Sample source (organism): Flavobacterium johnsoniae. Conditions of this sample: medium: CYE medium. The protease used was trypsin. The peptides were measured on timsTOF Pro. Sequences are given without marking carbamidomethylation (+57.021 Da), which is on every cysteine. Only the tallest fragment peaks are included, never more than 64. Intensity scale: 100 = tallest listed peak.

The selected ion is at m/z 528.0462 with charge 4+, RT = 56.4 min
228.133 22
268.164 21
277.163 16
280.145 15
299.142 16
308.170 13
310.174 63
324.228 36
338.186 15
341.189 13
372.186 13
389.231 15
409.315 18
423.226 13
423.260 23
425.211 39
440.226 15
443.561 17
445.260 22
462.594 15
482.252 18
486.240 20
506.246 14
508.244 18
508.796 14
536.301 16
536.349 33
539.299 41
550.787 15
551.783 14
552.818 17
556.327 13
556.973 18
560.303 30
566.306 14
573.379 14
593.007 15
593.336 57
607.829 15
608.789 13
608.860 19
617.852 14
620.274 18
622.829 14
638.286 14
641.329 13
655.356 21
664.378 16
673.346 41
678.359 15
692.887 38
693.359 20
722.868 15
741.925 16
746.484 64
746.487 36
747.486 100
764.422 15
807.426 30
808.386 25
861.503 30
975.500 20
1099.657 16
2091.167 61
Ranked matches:
1) QSVQLAVHEQKDPLLIYK [0.90]
PTMs: none
Calculated mass: 2108.1630 Da
Precursor mass error: -3.5 ppm
Intensity explained: 29%
Bond coverage: 7 of 17
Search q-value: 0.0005
Source protein: Protein translocase subunit SecA (secA, A0A1M5JL05)
Organism: Flavobacterium johnsoniae
Fragment ions: 308.170 -> AVH internal, 310.174 -> y2, 324.228 -> PLL internal, 372.186 -> QKD internal, 423.260 -> y3, 425.211 -> b4-H2O, 536.349 -> y4, 551.783 -> b10-H2O²⁺, 556.327 -> y14³⁺, 673.346 -> b12-H2O²⁺, 741.925 -> y12²⁺, 746.484 -> y6, 861.503 -> y7, 975.500 -> b9-NH3, 1099.657 -> y9-H2O